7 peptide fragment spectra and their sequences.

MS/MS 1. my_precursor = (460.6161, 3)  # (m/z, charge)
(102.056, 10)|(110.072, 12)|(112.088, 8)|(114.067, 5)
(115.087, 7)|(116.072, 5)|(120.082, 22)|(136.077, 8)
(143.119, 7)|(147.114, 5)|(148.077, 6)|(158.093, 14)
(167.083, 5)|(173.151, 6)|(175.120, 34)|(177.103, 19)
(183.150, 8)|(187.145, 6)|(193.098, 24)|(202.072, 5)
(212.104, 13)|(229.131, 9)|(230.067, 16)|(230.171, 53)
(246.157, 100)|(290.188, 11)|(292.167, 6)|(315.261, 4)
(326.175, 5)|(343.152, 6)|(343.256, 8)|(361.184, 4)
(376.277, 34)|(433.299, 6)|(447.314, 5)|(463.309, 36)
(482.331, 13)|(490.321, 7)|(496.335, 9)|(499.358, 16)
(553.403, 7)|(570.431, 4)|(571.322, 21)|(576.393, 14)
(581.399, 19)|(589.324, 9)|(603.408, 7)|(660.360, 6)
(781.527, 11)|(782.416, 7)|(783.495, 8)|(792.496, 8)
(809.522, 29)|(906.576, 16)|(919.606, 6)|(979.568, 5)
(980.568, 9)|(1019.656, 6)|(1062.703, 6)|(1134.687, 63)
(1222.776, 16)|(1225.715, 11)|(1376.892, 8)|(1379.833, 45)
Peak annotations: 175.120 = y1 +R; 246.157 = y2 +A; 361.184 = y3 +D; 571.322 = y5 +PI; 782.416 = y7 +PN; 343.256 = b1 +[+229.1629]-L; 499.358 = b2 +R; 809.522 = b5 +VPN; 906.576 = b6 +P; 1019.656 = b7 +I; 1134.687 = b8 +D; 158.093 = y1-NH3; 229.131 = y2-NH3; 482.331 = b2-NH3; 581.399 = b3-NH3; 792.496 = b5-NH3; 315.261 = a1; 570.431 = a3; 781.527 = a5; 1379.833 = parent; 212.104 = int PN; 112.088 = immonium R-NH3; 230.171 = tag ion
Candidate: [+229.1629]-LRVPNPIDAR - 0.99
Matched intensity: 55%; Species: Cupriavidus necator; Observed mass: 1378.826 Da

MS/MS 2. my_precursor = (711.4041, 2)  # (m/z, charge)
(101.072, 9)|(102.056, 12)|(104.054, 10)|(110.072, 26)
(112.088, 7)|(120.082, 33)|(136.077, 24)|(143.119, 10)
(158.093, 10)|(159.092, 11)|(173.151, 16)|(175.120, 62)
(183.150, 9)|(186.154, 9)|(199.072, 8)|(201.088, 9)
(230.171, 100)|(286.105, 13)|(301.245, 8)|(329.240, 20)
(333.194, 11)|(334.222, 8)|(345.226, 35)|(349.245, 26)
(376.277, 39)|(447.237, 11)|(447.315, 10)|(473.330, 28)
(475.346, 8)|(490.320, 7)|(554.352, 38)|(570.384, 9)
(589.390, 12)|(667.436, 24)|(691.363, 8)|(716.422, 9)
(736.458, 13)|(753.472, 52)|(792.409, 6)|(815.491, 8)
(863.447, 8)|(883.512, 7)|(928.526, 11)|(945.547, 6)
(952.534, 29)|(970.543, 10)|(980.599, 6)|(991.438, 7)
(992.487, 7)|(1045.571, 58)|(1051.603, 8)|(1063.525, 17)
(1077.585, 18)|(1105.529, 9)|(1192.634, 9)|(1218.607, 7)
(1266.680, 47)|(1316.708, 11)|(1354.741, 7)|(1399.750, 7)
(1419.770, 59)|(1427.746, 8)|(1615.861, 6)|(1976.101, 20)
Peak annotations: 175.120 = y1 +R; 345.226 = y3 +AV; 1045.571 = y9; 716.422 = b4; 815.491 = b5 +V; 1077.585 = b7 +FD; 158.093 = y1-NH3; 349.245 = a1; 102.056 = immonium E; 112.088 = immonium R-NH3; 120.082 = immonium F; 230.171 = tag ion
Candidate: [+229.1629]-FPIEVFDAVR - 0.99
Matched intensity: 33%; Species: Cupriavidus necator; Observed mass: 1420.794 Da

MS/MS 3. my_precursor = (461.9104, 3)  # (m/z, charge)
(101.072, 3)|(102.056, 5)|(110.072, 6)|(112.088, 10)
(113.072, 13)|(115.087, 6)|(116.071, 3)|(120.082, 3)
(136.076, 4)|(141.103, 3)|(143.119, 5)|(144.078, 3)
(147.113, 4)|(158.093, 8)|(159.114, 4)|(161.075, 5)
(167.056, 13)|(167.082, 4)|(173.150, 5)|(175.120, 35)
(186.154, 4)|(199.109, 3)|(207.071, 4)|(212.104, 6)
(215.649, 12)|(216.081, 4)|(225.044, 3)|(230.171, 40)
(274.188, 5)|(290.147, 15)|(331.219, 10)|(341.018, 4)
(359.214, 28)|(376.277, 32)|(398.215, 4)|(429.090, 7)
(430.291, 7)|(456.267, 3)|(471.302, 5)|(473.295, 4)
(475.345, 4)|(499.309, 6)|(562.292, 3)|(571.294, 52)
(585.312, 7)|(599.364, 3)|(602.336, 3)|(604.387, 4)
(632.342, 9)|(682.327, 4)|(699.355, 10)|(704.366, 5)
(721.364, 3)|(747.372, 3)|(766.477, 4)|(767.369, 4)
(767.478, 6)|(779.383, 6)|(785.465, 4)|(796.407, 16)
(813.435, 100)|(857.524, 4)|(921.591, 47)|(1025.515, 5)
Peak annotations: 175.120 = y1 +R; 274.188 = y2 +V; 430.291 = y3 +R; 215.649 = y3++; 602.336 = y5 +GD; 813.435 = y7 +PN; 1025.515 = y9 +PD; 359.214 = b1 +[+229.1629]-E; 456.267 = b2 +P; 571.294 = b3 +D; 158.093 = y1-NH3; 585.312 = y5-NH3; 699.355 = y6-NH3; 796.407 = y7-NH3; 398.215 = y7-H2O++; 331.219 = a1; 212.104 = int PN; 102.056 = immonium E; 112.088 = immonium R-NH3; 230.171 = tag ion
Candidate: [+229.1629]-EPDPNGDRVR - 0.99
Matched intensity: 56%; Species: Cupriavidus necator; Observed mass: 1382.709 Da

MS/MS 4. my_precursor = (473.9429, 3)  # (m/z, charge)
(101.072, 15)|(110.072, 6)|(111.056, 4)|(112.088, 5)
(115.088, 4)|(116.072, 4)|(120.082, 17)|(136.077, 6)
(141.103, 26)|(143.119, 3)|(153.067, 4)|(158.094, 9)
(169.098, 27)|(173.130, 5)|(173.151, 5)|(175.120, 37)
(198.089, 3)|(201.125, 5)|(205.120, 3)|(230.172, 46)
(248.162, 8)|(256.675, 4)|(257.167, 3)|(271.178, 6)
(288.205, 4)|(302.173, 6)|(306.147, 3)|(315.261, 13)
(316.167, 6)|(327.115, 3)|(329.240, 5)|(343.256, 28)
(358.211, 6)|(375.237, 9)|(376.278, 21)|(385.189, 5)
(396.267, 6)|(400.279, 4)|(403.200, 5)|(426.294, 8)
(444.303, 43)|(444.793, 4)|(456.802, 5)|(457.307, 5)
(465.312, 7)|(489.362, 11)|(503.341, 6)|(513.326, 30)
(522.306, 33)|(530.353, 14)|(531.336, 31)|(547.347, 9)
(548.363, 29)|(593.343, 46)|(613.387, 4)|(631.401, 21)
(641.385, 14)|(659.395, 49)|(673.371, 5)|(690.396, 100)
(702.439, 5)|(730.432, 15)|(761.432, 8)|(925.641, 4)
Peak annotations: 175.120 = y1 +R; 288.205 = y2 +L; 375.237 = y3 +S; 522.306 = y4 +F; 593.343 = y5 +A; 690.396 = y6 +P; 761.432 = y7 +A; 343.256 = b1 +[+229.1629]-I; 444.303 = b2 +T; 531.336 = b3 +S; 659.395 = b4 +Q; 730.432 = b5 +A; 158.094 = y1-NH3; 271.178 = y2-NH3; 358.211 = y3-NH3; 673.371 = y6-NH3; 426.294 = b2-H2O; 513.326 = b3-H2O; 641.385 = b4-H2O; 315.261 = a1; 503.341 = a3; 631.401 = a4; 702.439 = a5; 141.103 = int AP-CO; 169.098 = int AP; 173.130 = int SL-CO; 201.125 = int SL; 306.147 = int AFS; 316.167 = int PAF; 403.200 = int PAFS; 101.072 = immonium Q; 112.088 = immonium R-NH3; 120.082 = immonium F; 230.172 = tag ion
Candidate: [+229.1629]-ITSQAPAFSLR - 0.99
Matched intensity: 78%; Species: Cupriavidus necator; Observed mass: 1418.807 Da

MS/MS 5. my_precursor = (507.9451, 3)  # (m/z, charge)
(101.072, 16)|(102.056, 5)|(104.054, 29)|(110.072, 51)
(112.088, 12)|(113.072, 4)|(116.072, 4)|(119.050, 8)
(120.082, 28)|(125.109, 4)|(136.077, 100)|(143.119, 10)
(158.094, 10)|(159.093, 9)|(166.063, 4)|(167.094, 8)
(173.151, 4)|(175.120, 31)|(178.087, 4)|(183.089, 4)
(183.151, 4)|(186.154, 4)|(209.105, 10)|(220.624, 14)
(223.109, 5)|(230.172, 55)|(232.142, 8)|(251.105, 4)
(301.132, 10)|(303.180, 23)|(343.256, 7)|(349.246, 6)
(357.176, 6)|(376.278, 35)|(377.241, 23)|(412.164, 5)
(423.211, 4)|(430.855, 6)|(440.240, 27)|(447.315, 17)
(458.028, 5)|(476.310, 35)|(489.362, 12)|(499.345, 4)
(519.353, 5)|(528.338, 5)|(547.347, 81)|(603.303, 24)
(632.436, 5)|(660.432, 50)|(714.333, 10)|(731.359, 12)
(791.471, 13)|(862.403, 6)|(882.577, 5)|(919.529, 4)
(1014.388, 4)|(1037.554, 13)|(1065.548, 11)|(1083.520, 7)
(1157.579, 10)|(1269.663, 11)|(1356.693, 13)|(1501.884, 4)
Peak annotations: 175.120 = y1 +R; 232.142 = y2 +G; 303.180 = y3 +A; 440.240 = y4 +H; 220.624 = y4++; 603.303 = y5 +Y; 731.359 = y6 +Q; 862.403 = y7 +M; 377.241 = b1 +[+229.1629]-F; 476.310 = b2 +V; 547.347 = b3 +A; 660.432 = b4 +L; 791.471 = b5 +M; 919.529 = b6 +Q; 158.094 = y1-NH3; 423.211 = y4-NH3; 714.333 = y6-NH3; 349.246 = a1; 519.353 = a3; 632.436 = a4; 209.105 = int HA; 301.132 = int YH; 101.072 = immonium Q; 104.054 = immonium M; 110.072 = immonium H; 112.088 = immonium R-NH3; 120.082 = immonium F; 136.077 = immonium Y; 230.172 = tag ion
Candidate: [+229.1629]-FVALMQYHAGR - 0.99
Matched intensity: 73%; Observed mass: 1520.813 Da

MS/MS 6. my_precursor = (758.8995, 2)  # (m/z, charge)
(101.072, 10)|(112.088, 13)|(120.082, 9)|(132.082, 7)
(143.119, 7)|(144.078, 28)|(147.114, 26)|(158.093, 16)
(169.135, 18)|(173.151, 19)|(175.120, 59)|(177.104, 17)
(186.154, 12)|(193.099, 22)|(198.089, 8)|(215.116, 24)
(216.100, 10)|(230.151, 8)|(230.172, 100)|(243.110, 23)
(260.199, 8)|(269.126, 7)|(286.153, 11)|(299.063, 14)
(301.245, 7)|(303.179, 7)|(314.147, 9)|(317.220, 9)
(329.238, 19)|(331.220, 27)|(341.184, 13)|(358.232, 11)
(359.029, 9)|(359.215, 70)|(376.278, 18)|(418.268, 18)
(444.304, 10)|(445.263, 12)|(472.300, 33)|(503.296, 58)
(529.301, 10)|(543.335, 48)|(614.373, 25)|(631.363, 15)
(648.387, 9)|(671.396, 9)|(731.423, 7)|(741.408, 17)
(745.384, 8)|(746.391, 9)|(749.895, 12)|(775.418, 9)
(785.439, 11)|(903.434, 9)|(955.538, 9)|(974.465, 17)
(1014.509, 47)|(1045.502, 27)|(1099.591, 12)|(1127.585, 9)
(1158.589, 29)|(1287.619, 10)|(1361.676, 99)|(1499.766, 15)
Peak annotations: 175.120 = y1 +R; 303.179 = y2 +Q; 503.296 = y4 +LS; 903.434 = y8; 974.465 = y9 +A; 1045.502 = y10 +A; 1158.589 = y11 +I; 359.215 = b1 +[+229.1629]-E; 472.300 = b2 +I; 543.335 = b3 +A; 614.373 = b4 +A; 671.396 = b5 +G; 785.439 = b6 +N; 1014.509 = b8 +ND; 1127.585 = b9 +L; 158.093 = y1-NH3; 286.153 = y2-NH3; 331.220 = a1; 444.304 = a2; 749.895 = parent-H2O++; 198.089 = int SQ-H2O; 216.100 = int SQ; 243.110 = int AGN; 314.147 = int AAGN; 101.072 = immonium Q; 112.088 = immonium R-NH3; 230.172 = tag ion
Candidate: [+229.1629]-EIAAGNNDLSQR - 0.99
Matched intensity: 55%; Species: Cupriavidus necator; Observed mass: 1515.784 Da

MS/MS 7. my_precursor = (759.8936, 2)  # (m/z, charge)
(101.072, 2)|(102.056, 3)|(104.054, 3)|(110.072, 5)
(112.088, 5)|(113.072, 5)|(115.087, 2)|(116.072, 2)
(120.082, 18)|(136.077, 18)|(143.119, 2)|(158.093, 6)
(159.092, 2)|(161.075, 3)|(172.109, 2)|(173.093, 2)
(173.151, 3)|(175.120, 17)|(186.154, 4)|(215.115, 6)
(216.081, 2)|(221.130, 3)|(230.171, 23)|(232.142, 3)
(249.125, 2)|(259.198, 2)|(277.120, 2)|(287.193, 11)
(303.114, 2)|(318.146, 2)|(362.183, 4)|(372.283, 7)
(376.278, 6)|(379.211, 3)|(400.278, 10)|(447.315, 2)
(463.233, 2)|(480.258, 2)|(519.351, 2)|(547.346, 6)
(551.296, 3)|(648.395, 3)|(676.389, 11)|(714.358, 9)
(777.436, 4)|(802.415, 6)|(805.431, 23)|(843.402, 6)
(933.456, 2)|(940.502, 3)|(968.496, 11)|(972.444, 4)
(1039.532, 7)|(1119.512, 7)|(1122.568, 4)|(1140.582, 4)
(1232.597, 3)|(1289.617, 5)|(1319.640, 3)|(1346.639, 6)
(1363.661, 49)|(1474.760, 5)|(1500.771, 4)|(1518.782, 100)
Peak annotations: 175.120 = y1 +R; 232.142 = y2 +G; 379.211 = y3 +F; 480.258 = y4 +T; 551.296 = y5 +A; 714.358 = y6 +Y; 843.402 = y7 +E; 972.444 = y8 +E; 1119.512 = y9 +F; 1232.597 = y10 +L; 287.193 = b1 +[+229.1629]-G; 400.278 = b2 +L; 547.346 = b3 +F; 676.389 = b4 +E; 805.431 = b5 +E; 968.496 = b6 +Y; 1039.532 = b7 +A; 1140.582 = b8 +T; 158.093 = y1-NH3; 215.115 = y2-NH3; 362.183 = y3-NH3; 463.233 = y4-NH3; 1122.568 = b8-H2O; 259.198 = a1; 372.283 = a2; 519.351 = a3; 648.395 = a4; 777.436 = a5; 940.502 = a6; 1518.782 = parent; 173.093 = int AT; 221.130 = int TF-CO; 249.125 = int TF; 277.120 = int FE; 102.056 = immonium E; 112.088 = immonium R-NH3; 120.082 = immonium F; 136.077 = immonium Y; 230.171 = tag ion
Candidate: [+229.1629]-GLFEEYATFGR - 0.99
Matched intensity: 74%; Species: Cupriavidus necator; Observed mass: 1517.773 Da

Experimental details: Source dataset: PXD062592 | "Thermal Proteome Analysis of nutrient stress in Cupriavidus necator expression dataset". The sample originates from Cupriavidus necator H16. Digestion: trypsin. These spectra were measured on Q Exactive. The software merged each recognised isotope cluster into one peak at charge 1.